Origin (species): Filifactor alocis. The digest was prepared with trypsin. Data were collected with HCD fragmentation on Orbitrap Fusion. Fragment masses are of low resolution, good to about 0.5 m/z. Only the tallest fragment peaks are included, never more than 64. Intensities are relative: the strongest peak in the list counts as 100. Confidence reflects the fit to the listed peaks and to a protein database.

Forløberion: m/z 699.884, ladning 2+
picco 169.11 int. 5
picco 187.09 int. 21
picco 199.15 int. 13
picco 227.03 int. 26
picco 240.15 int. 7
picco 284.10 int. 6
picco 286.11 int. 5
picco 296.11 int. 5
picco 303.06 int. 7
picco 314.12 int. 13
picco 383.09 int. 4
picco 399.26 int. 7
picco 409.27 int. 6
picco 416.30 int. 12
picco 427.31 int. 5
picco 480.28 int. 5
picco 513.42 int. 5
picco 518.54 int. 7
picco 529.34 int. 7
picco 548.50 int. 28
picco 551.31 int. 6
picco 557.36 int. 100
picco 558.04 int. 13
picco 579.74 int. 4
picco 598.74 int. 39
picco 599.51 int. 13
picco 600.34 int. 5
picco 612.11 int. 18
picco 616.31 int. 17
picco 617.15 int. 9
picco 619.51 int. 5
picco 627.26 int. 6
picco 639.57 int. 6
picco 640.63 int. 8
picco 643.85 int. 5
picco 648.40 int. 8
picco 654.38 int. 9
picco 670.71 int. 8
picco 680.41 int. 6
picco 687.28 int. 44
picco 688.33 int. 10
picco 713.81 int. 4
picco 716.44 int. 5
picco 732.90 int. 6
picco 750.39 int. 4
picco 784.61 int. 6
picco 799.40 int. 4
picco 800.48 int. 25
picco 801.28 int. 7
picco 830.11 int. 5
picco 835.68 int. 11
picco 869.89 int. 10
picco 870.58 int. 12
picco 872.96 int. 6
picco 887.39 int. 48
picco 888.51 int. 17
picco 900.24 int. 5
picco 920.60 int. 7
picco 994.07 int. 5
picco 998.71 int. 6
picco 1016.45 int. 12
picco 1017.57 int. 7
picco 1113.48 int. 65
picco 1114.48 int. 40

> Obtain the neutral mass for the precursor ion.
First m/z − 1.00728, then × 2: 1397.753 Da.

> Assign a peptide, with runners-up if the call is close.
EGVPESIASLIQR, high, 99%

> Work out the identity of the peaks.
b2-18 at 169.11; b2 at 187.09; y2 at 303.06; b4 at 383.09; y3-17 at 399.26; y3 at 416.30; y4 at 529.34; y10-18^2 at 548.50; y10^2 at 557.36; y5 at 616.31; y5 iso1 at 617.15; y6 at 687.28; y6 iso1 at 688.33; y7 at 800.48; b9 or y8-17 at 870.58; y8 at 887.39; y8 iso1 at 888.51; y9 at 1016.45; y9 iso1 at 1017.57; y10 at 1113.48; y10 iso1 at 1114.48